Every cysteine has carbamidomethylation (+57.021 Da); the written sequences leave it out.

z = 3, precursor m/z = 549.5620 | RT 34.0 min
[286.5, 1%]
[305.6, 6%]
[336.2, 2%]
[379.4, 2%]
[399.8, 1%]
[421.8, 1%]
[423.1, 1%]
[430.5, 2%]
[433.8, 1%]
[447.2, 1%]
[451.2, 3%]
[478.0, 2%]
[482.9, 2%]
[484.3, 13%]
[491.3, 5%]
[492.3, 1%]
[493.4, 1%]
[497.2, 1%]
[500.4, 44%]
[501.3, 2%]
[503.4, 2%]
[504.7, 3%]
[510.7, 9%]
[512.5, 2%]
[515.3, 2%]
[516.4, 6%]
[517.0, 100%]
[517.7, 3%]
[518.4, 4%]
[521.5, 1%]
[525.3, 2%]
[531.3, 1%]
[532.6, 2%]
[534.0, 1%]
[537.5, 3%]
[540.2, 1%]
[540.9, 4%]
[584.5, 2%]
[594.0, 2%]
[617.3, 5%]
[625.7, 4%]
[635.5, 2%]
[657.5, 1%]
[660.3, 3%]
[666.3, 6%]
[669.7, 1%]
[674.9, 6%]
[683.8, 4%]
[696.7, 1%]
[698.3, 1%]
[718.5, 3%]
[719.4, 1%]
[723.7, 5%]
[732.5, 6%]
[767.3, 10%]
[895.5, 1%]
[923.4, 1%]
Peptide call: ISDS(ph)ES(ph)EELPKPR (98%)
Mods: phosphorylation on S4 and phosphorylation on S6
Mass error: +0.2 ppm
Matched intensity: 45%
Backbone bonds with an ion: 4 of 12
Source protein: Protein IWS1 homolog (Iws1, Q8C1D8)
Neutral mass: 1645.664 Da
Order not shown by the fragments: S4-E5, S6-R13
Fragment ions: y8++ at 518.4, y10++ +S(ph)E at 666.3, y11++ +D at 723.7, y12++ +S at 767.3, y10-H3PO4++ at 617.3, y11-H3PO4++ at 674.9, y12-H3PO4++ at 718.5, parent-H3PO4+++ at 517.0

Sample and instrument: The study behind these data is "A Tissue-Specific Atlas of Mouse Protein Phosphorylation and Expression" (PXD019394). The sample was taken from Mus musculus. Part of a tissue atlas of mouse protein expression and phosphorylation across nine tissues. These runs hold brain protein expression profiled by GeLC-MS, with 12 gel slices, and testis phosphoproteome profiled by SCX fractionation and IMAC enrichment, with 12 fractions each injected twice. Sample conditions: run type: fraction series; material: testis; extract: phosphopeptides, SCX-IMAC enrichment; fraction: 5. The peptides come from proteins digested with trypsin. The instrument was LTQ Orbitrap, and the fragmentation method was CID. Expect fragment mass errors of up to 0.5 m/z.